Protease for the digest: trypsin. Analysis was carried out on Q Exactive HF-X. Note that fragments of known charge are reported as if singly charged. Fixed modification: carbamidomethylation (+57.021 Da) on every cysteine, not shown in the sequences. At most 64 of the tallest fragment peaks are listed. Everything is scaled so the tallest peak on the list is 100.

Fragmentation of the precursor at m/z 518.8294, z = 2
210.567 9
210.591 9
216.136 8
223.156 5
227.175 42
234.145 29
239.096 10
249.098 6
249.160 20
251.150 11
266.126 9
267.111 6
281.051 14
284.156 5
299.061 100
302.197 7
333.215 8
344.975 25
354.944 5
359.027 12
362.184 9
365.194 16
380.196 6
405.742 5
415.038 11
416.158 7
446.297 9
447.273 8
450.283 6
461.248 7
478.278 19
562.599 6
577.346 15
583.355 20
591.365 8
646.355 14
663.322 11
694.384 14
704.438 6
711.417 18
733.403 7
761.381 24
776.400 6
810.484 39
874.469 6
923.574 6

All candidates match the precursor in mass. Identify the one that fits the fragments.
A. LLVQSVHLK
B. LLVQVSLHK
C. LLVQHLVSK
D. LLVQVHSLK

C. Matches among the b and y ions: 6 for A, 6 for B, 11 for C and 6 for D.

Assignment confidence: firm
Fragment matches:
m/z 216.136: y2-H2O
m/z 227.175: b2
m/z 234.145: y2
m/z 333.215: y3
m/z 365.194: int VQH
m/z 405.742: y7++
m/z 446.297: y4
m/z 478.278: int LVQH
m/z 583.355: y5
m/z 591.365: b5
m/z 694.384: y6-NH3
m/z 704.438: b6
m/z 711.417: y6
m/z 810.484: y7
m/z 923.574: y8